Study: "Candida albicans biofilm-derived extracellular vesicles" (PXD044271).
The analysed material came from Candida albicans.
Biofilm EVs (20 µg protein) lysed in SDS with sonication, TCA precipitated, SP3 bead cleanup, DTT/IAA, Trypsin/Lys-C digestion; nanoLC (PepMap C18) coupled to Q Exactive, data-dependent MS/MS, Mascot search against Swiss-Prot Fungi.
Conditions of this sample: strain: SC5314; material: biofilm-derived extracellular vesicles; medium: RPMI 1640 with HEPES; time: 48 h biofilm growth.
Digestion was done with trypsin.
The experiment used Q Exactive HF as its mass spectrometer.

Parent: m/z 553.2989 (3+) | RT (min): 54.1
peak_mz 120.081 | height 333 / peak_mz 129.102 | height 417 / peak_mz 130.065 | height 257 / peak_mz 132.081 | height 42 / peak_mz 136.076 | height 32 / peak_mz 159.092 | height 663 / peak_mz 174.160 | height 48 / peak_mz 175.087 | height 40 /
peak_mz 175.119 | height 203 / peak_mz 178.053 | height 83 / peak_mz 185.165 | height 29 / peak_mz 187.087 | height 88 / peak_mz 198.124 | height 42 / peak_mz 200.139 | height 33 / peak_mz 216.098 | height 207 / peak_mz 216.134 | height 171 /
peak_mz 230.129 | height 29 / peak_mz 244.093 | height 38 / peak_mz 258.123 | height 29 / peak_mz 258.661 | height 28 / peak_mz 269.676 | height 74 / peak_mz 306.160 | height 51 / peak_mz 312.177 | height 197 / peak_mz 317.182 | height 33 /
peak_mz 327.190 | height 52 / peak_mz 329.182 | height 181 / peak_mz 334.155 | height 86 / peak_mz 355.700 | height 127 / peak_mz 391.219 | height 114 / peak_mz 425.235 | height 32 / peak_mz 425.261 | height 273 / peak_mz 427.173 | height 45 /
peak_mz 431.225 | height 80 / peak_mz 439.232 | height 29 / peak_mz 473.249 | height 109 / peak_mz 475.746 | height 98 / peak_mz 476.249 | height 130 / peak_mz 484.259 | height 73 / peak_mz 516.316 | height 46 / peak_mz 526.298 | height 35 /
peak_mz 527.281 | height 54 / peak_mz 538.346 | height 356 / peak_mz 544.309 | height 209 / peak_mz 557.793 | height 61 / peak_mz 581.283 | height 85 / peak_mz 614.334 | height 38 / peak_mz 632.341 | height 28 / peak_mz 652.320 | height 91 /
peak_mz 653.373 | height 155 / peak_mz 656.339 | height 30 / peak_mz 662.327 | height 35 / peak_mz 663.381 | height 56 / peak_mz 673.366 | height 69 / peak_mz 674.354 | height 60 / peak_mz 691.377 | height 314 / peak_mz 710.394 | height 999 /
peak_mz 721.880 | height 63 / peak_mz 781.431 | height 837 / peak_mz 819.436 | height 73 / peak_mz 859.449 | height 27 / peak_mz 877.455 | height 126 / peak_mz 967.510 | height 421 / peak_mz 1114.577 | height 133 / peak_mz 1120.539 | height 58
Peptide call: SKTNIFWAGDLLHR
Match confidence: confident, 98%
Chemical formula: C76H116N22O20; Precursor error: +0.8 ppm; Bonds covered: 12 of 13; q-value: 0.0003; Taxon: Candida albicans; Neutral mass: 1656.875 Da; Stretches of unproven order: S1-K2
Peaks accounted for:
- y1, 175.119
- y2, 312.177
- y3, 425.261
- y4, 538.346
- y4²⁺, 269.676
- y5, 653.373
- y5²⁺, 327.190
- y6, 710.394
- y6²⁺, 355.700
- y7, 781.431
- y7²⁺, 391.219
- y8, 967.510
- y8²⁺, 484.259
- y9, 1114.577
- y9²⁺, 557.793
- y10²⁺, 614.334
- y12²⁺, 721.880
- b2, 216.134
- b3, 317.182
- b4, 431.225
- b5, 544.309
- b6, 691.377
- b7, 877.455
- b7²⁺, 439.232
- b10, 1120.539
- y8-NH3²⁺, 475.746
- b2-H2O, 198.124
- b5-H2O, 526.298
- b5-NH3, 527.281
- b6-H2O, 673.366
- b6-NH3, 674.354
- b7-H2O, 859.449
- a5, 516.316
- a6, 663.381
- TN internal, 216.098
- WA-CO internal, 230.129
- AGD internal, 244.093
- WA internal, 258.123
- FW-CO internal, 306.160
- TNI internal, 329.182
- FW internal, 334.155
- TNIF internal, 476.249
- immonium F, 120.081